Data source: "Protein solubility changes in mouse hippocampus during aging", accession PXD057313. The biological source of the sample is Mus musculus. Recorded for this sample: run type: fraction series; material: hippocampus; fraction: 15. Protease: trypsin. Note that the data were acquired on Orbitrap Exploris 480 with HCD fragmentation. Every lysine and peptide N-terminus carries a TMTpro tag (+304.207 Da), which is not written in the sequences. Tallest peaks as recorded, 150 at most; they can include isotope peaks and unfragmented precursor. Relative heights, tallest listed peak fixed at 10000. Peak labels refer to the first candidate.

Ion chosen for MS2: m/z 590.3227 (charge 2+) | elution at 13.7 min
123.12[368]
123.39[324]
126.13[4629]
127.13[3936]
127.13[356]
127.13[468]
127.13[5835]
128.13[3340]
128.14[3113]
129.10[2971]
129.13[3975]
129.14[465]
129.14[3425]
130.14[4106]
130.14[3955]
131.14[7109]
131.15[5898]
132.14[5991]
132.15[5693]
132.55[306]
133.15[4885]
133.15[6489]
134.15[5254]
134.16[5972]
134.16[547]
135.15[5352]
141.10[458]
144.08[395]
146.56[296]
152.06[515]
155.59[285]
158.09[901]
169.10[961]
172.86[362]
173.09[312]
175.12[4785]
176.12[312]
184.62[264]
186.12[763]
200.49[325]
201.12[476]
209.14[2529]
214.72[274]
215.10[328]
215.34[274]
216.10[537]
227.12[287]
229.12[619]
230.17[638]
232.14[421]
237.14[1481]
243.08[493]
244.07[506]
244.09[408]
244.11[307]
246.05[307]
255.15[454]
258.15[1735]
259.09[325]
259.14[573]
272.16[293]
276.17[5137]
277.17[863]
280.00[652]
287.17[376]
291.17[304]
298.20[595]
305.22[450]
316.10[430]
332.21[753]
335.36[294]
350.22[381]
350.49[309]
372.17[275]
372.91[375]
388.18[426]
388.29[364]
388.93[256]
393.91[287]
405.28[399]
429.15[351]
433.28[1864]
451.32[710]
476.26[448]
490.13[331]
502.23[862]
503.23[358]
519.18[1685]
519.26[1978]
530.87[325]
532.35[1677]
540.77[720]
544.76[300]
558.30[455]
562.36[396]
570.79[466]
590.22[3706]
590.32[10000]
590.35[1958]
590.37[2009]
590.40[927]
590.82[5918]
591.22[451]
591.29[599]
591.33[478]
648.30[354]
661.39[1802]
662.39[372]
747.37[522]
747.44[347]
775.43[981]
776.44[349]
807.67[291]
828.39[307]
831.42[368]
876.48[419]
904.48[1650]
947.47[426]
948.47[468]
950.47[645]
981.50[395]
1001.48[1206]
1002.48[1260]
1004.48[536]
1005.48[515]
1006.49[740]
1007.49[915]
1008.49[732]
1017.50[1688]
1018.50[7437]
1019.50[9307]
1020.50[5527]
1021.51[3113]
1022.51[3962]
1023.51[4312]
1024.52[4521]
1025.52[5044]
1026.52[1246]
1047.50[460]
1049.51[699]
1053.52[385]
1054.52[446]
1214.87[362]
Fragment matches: 126.13 reporter ion; 127.13 reporter ion; 127.13 reporter ion; 127.13 reporter ion; 127.13 reporter ion; 128.13 reporter ion; 128.14 reporter ion; 129.13 reporter ion; 129.14 reporter ion; 129.14 reporter ion; 130.14 reporter ion; 130.14 reporter ion; 131.14 reporter ion; 131.15 reporter ion; 132.14 reporter ion; 132.15 reporter ion; 133.15 reporter ion; 133.15 reporter ion; 134.15 reporter ion; 134.16 reporter ion; 134.16 reporter ion; 135.15 reporter ion; 158.09 y1-NH3; 175.12 y1; 176.12 y1 13C; 259.14 y2-NH3; 276.17 y2; 277.17 y2 13C; 305.22 tag ion; 388.18 y3-NH3; 405.28 a1; 433.28 b1; 502.23 y4-NH3; 503.23 y4-NH3 13C; 519.26 y4; 532.35 b2; 590.32 prec++; 648.30 y5; 661.39 b3; 662.39 b3 13C; 747.37 y6; 747.44 a4; 775.43 b4; 776.44 b4 13C; 876.48 a5; 904.48 b5
Proposed peptide: QVENETR
Reliability: very strong, 98%
Alternatives: none
Precursor error: +7.8 ppm
Matched intensity: 55%
Measured neutral mass: 1178.631 Da
Order taken from the database: none